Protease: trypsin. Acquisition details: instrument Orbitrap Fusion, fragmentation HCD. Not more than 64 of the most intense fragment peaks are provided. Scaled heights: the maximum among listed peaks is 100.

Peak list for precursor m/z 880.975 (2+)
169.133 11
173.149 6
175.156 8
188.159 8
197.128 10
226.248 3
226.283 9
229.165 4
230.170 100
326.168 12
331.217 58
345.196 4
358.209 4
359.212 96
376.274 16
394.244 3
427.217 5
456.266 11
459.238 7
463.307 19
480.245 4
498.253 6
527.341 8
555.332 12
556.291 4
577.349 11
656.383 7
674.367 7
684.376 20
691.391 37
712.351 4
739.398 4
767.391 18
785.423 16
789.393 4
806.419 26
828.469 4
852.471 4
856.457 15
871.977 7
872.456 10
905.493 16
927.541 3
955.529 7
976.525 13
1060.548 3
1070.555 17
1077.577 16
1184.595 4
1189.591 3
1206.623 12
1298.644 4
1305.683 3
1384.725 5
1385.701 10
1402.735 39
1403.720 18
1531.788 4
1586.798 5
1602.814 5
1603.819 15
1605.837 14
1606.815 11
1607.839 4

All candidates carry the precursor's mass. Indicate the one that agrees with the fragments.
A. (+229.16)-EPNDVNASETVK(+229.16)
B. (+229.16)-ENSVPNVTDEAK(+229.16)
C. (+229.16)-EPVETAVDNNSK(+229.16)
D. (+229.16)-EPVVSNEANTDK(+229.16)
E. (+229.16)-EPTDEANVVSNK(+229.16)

C, i.e. (+229.16)-EPVETAVDNNSK(+229.16). The number of matched b and y ions is 6 for A, 6 for B, 21 for C, 8 for D and 8 for E.

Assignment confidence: 99%
Peak identities:
m/z 169.133: internal PV-CO
m/z 197.128: internal PV
m/z 230.170: cleaved tag
m/z 326.168: internal PVE
m/z 331.217: a1
m/z 359.212: b1
m/z 376.274: y1
m/z 427.217: internal PVET
m/z 456.266: b2
m/z 463.307: y2
m/z 498.253: internal PVETA
m/z 527.341: a3
m/z 555.332: b3
m/z 577.349: y3
m/z 656.383: a4
m/z 674.367: y4-NH3
m/z 684.376: b4
m/z 691.391: y4
m/z 785.423: b5
m/z 789.393: y5-NH3
m/z 806.419: y5
m/z 828.469: a6
m/z 856.457: b6
m/z 871.977: parent-H2O++
m/z 872.456: parent-NH3++
m/z 905.493: y6
m/z 955.529: b7
m/z 976.525: y7
m/z 1060.548: y8-NH3
m/z 1070.555: b8
m/z 1077.577: y8
m/z 1184.595: b9
m/z 1189.591: y9-NH3
m/z 1206.623: y9
m/z 1298.644: b10
m/z 1305.683: y10
m/z 1384.725: y11-H2O
m/z 1402.735: y11